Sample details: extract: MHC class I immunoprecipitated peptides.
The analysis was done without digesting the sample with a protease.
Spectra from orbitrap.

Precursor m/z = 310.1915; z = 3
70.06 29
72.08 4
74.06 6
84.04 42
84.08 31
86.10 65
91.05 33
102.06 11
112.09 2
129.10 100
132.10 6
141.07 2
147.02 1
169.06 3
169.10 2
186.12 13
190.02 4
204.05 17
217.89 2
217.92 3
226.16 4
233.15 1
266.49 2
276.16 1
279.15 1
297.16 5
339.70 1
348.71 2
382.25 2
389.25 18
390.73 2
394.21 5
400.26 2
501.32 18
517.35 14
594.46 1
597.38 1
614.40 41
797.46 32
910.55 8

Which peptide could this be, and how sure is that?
{"EGKPKRTL": "99%"}

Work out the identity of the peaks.
ion	m/z
y1	132.10
y2	233.15
y3	389.25
y4	517.35
y5	614.40
y7²⁺	400.26
b6²⁺	348.71
b7	797.46
y3-H2O²⁺	186.12
y5-NH3	597.38
b2-H2O	169.06
b3-H2O	297.16
b4-H2O	394.21
b6-H2O²⁺	339.70
b7-NH3²⁺	390.73
a1	102.06
internal KP	226.16
internal PKR	382.25
imm(P)	70.06
imm(T)	74.06
imm(E-H2O)	84.04
imm(K-NH3)	84.08
imm(L/I)	86.10
imm(R-NH3)	112.09

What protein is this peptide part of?
WD repeat-containing protein 82 (WDR82, Q6UXN9), residues 52 to 59.

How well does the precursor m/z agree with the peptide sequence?
Computed m/z 310.1907, giving +2.7 ppm error.